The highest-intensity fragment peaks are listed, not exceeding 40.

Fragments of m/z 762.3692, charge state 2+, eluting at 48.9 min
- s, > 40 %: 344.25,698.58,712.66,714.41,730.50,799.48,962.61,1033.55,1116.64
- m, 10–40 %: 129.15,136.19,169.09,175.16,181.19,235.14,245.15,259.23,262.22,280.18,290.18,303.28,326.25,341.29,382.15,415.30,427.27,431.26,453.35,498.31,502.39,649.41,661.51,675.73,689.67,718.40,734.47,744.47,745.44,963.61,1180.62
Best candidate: M[Oxidation]PVM[Oxidation]AYSPLAQAGR [99%]
PTMs: oxidation on M1 and oxidation on M4; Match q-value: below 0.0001; Residues whose order the peaks leave open: M1-P2, P8-L9, A12-G13
Assigned peaks: 175.16: y1 | 303.28: y3 | 431.26: y4 | 502.39: y5 | 712.66: y7 | 799.48: y8 | 962.61: y9 | 1033.55: y10 | 1180.62: y11 | 245.15: b2 | 344.25: b3 | 326.25: b3-H2O | 136.19: Y immonium | 963.61: y9 M+1

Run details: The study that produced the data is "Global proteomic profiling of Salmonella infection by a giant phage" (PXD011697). Experimental condition: organism: Salmonella enterica serovar Typhimurium; material: cells; medium: M9CA medium with glucose. The proteins underwent trypsin digestion. Mass spectrometer used: Orbitrap Fusion Lumos. Expect fragment mass errors of up to 0.5 m/z.